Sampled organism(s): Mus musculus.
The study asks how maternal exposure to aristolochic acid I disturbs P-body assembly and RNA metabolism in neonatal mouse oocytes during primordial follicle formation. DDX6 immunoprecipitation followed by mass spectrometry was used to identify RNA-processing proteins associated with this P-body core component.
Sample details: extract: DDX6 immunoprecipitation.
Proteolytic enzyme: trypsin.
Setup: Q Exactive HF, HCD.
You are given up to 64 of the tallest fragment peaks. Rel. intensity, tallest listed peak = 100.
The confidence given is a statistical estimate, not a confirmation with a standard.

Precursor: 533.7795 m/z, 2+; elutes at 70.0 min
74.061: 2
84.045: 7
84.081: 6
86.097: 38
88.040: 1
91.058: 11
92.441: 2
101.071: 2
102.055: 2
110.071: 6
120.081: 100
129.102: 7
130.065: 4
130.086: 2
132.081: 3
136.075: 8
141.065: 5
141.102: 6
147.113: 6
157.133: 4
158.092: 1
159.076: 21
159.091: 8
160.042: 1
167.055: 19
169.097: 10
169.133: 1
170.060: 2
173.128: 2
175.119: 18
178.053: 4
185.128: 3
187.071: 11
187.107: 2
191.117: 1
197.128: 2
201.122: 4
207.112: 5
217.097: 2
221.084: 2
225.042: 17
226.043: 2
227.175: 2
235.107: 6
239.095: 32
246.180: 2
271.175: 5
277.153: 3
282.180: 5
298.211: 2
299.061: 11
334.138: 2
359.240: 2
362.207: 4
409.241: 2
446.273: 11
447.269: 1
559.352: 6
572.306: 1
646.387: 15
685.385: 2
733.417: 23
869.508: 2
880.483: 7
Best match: DAFSSLSALR [0.99]
Modifications: none; Formula: C46H75N13O16; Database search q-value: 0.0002; Protein match: Immunoglobulin superfamily containing leucine-rich repeat protein (Islr, Q6GU68); Position in protein: 140-149; Species: Mus musculus; Measured neutral mass: 1065.544 Da
Fragment annotation:
immonium F: 120.081
immonium L/I: 86.097
y7: 733.417
a2: 159.076
y1: 175.119
y6: 646.387
b2: 187.071
y4: 446.273
y8: 880.483
y5: 559.352
FS internal: 235.107
y2-NH3: 271.175
FS-CO internal: 207.112
AL-CO internal: 157.133
SL internal: 201.122
AL internal: 185.128
SL-CO internal: 173.128
b3: 334.138
FS-H2O internal: 217.097
y3: 359.240
y1-NH3: 158.092
a1: 88.040